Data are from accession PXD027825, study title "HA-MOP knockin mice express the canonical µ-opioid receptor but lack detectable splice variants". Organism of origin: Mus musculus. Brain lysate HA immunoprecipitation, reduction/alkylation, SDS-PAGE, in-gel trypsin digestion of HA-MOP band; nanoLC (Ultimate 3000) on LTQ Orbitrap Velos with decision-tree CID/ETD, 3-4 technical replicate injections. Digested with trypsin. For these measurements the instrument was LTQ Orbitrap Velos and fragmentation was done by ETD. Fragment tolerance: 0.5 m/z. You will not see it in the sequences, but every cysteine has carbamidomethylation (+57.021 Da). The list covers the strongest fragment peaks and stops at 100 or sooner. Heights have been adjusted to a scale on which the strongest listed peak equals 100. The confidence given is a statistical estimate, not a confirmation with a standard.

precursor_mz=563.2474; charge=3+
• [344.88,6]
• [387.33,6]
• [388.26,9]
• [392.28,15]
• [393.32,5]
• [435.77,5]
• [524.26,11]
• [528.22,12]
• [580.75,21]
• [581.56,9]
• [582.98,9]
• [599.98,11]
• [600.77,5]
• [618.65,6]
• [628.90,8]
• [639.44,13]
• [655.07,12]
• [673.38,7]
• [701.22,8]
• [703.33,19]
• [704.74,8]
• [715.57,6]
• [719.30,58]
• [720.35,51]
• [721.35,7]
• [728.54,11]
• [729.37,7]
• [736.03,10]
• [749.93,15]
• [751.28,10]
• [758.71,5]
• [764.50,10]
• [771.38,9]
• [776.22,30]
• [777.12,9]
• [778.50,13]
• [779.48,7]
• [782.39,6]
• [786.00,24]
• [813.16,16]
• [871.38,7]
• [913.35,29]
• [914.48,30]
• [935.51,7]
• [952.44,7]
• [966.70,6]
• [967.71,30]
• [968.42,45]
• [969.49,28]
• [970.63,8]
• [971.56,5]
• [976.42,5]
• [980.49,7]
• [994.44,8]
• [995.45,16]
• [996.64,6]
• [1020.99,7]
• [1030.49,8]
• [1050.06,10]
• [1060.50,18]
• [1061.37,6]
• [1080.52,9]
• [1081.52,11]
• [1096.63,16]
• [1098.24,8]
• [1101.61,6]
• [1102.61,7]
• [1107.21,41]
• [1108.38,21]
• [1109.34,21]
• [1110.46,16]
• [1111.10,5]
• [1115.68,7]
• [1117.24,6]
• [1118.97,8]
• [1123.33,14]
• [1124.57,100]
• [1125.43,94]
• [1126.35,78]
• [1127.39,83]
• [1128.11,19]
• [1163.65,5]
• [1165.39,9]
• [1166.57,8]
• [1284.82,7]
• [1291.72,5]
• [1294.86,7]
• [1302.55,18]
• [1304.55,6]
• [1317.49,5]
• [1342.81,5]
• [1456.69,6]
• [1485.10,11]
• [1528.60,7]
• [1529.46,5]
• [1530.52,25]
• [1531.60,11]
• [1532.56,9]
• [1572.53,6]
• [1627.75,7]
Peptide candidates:
1) TDFM(+15.99)TFHHDHEVR (fairly confident, 90%)
Formula: C73H102N22O23S | Calculated mass: 1686.7209 Da | Mass error: -0.3 ppm | Cleavages seen: 8 of 12 | Precursor neutral mass: 1686.720 Da | Order taken from the database: F3-M4, F6-H8, E11-V12
Identified fragments: 524.26 -> z(4) | 528.22 -> c(4) | 639.44 -> z(5) | 655.07 -> z(10)²⁺ or y(5) | 728.54 -> z(11)²⁺ | 776.22 -> c(6) or z(6) | 786.00 -> z(12)²⁺ | 913.35 -> c(7) or z(7) | 1060.50 -> z(8) | 1165.39 -> c(9) | 1302.55 -> c(10) | 1530.52 -> c(12)